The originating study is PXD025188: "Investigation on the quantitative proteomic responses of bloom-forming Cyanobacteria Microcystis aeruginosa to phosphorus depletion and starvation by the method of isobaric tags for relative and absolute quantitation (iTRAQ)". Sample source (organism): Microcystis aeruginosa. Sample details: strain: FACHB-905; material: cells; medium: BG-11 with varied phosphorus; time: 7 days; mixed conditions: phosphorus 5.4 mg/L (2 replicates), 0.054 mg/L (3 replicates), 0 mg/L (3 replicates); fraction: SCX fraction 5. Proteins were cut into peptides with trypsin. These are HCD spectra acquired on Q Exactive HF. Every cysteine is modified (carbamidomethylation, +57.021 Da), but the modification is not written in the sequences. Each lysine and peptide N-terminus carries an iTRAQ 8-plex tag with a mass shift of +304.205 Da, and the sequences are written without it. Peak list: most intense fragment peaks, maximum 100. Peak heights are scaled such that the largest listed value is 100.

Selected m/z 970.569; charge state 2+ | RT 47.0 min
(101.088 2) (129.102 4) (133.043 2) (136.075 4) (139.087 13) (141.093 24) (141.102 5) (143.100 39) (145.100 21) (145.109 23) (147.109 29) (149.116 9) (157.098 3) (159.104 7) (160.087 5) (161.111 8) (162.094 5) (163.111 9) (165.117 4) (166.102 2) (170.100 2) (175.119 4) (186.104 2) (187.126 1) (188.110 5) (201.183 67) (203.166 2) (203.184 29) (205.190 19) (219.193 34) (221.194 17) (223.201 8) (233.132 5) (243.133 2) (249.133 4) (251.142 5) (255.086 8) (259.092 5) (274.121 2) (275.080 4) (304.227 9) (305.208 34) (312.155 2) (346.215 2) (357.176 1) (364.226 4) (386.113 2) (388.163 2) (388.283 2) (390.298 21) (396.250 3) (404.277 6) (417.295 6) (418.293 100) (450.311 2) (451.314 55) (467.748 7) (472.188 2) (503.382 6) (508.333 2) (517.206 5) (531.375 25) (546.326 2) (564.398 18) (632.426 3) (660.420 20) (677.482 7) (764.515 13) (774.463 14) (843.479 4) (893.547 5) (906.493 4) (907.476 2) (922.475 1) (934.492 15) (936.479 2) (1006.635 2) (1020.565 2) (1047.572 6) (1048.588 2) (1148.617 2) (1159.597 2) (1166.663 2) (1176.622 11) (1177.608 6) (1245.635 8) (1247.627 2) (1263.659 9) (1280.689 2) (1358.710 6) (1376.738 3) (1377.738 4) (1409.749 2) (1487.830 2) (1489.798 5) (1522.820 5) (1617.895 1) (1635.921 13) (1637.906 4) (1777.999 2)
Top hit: ILENCLESLLK
Estimated probability: 0.99
Elemental formula: C72[13C]14H150N20[15N]2O25S; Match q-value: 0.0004; Protein match: Glycosyl transferase family 2 (MAE_53190, B0JYA3); Neutral mass: 1939.123 Da; Residues the ladder does not order: none
Matched peaks: 133.043 = imm. C(cam) | 305.208 = whole tag | 357.176 = int LEN | 388.163 = int NCL | 390.298 = a1 | 418.293 = b1 | 451.314 = y1 | 503.382 = a2 | 517.206 = int LENC | 531.375 = b2 | 564.398 = y2 | 632.426 = a3 | 660.420 = b3 | 677.482 = y3 | 764.515 = y4 | 774.463 = b4 | 893.547 = y5 | 906.493 = a5 | 934.492 = b5 | 1006.635 = y6 | 1047.572 = b6 | 1148.617 = a7 | 1159.597 = b7-NH3 | 1166.663 = y7 | 1176.622 = b7 | 1245.635 = b8-H2O | 1263.659 = b8 | 1280.689 = y8 | 1358.710 = b9-H2O | 1376.738 = b9 | 1377.738 = b9 M+1 | 1409.749 = y9 | 1489.798 = b10 | 1522.820 = y10